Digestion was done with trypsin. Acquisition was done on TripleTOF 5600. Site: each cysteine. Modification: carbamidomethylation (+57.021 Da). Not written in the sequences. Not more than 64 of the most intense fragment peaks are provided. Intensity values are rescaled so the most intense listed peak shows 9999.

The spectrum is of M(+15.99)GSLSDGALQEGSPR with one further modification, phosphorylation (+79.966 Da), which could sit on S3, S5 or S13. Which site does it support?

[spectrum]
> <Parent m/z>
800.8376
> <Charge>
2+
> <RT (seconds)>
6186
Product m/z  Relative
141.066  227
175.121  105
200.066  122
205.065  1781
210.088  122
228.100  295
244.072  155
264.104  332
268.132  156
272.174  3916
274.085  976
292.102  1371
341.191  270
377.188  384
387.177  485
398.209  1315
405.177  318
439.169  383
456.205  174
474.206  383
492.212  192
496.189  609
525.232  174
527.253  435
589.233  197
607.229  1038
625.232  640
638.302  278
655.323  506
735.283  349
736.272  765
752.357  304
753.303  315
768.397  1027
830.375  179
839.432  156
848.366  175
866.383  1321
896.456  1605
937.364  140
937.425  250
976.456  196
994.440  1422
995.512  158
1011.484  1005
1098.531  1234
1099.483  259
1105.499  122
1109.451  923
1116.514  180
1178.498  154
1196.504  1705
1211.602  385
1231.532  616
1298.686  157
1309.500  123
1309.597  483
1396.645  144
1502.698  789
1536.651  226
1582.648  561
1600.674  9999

The modification is assigned to S13: M(+15.99)GSLSDGALQEGS(+79.97)PR. b6 at 607.229, y7 at 866.383 and y9 at 994.440 will fit S13 but will not fit S5. Ion(s) y7 at 866.383, y9 at 994.440 and y11 at 1196.504: match for S13, no match for S3.

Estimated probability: 0.99
Peak identities: 141.066 is b2-CH4SO, 175.121 is y1, 205.065 is b2, 228.100 is b3-CH4SO, 264.104 is a3, 272.174 is y2, 274.085 is b3-H2O, 341.191 is y3-H3PO4, 377.188 is a4, 387.177 is b4-H2O, 398.209 is y4-H3PO4, 405.177 is b4, 439.169 is y3, 474.206 is b5-H2O, 492.212 is b5, 496.189 is y4, 527.253 is y5-H3PO4, 589.233 is b6-H2O, 607.229 is b6, 625.232 is y5, 655.323 is y6-H3PO4, 735.283 is b8, 736.272 is y6-NH3, 753.303 is y6, 768.397 is y7-H3PO4, 830.375 is b9-H2O, 839.432 is y8-H3PO4, 848.366 is b9, 866.383 is y7, 896.456 is y9-H3PO4, 937.425 is y8, 976.456 is b10, 994.440 is y9, 1011.484 is y10-H3PO4, 1098.531 is y11-H3PO4, 1105.499 is b11, 1109.451 is y10, 1178.498 is y11-H2O, 1196.504 is y11, 1211.602 is y12-H3PO4, 1231.532 is b13-H3PO4, 1309.597 is y12, 1600.674 is precursor